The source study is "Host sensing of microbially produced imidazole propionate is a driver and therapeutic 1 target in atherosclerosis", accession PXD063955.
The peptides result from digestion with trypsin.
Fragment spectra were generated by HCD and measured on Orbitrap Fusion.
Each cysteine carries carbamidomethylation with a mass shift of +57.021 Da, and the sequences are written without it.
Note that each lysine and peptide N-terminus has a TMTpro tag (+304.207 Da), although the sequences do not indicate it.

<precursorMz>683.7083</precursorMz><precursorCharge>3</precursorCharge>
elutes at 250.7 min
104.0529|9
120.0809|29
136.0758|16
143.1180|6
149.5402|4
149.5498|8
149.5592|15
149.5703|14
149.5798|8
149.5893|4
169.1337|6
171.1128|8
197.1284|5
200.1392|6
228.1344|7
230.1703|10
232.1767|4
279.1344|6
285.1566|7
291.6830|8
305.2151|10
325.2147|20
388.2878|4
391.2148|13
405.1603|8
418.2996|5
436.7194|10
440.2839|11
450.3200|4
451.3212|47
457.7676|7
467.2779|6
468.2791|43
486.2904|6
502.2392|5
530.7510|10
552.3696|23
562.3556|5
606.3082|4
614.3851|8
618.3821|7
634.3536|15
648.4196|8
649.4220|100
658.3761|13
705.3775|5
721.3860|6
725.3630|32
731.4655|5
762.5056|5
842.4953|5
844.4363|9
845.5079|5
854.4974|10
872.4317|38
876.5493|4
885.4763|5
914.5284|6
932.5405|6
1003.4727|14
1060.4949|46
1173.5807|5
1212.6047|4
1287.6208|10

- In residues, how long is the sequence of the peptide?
  Residues: 12.

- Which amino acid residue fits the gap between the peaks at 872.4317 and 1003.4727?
  The step is 131.0410; methionine (M) has residue mass 131.0405 and matches it.

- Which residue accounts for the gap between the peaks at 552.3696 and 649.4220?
  That is a gap of 97.0524, so it matches proline (P) (residue mass 97.0528).

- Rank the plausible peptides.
  YPCFMGINIPTK - 99%

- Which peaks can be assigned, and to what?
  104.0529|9 immonium M
120.0809|29 immonium F
136.0758|16 immonium Y
143.1180|6 GI-28 internal
149.5402|4 n/a
149.5498|8 n/a
149.5592|15 n/a
149.5703|14 n/a
149.5798|8 n/a
149.5893|4 n/a
169.1337|6 n/a
171.1128|8 GI internal
197.1284|5 n/a
200.1392|6 IN-28 internal
228.1344|7 IN internal
230.1703|10 n/a
232.1767|4 n/a
279.1344|6 n/a
285.1566|7 GIN internal
291.6830|8 n/a
305.2151|10 intact tag
325.2147|20 y3^2+
388.2878|4 n/a
391.2148|13 n/a
405.1603|8 PCF internal
418.2996|5 n/a
436.7194|10 n/a
440.2839|11 a1
450.3200|4 n/a
451.3212|47 y1
457.7676|7 n/a
467.2779|6 n/a
468.2791|43 b1
486.2904|6 n/a
502.2392|5 n/a
530.7510|10 n/a
552.3696|23 y2
562.3556|5 n/a
606.3082|4 n/a
614.3851|8 n/a
618.3821|7 n/a
634.3536|15 n/a
648.4196|8 n/a
649.4220|100 y3
658.3761|13 n/a
705.3775|5 n/a
721.3860|6 n/a
725.3630|32 b3
731.4655|5 n/a
762.5056|5 y4
842.4953|5 n/a
844.4363|9 a4
845.5079|5 n/a
854.4974|10 n/a
872.4317|38 b4
876.5493|4 y5
885.4763|5 n/a
914.5284|6 n/a
932.5405|6 n/a
1003.4727|14 b5
1060.4949|46 b6
1173.5807|5 b7
1212.6047|4 n/a
1287.6208|10 b8

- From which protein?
  Amidophosphoribosyltransferase (Ppat, Q8CIH9), residues 424 to 435.

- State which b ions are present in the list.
  b1, b3, b4, b5, b6, b7 and b8.

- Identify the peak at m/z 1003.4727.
  m/z 1003.4727 is due to b5, that is, the first 5 residues (YPCFM), charge 1+.

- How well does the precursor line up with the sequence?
  Compared with the calculated m/z (683.7101), the error amounts to -2.6 ppm.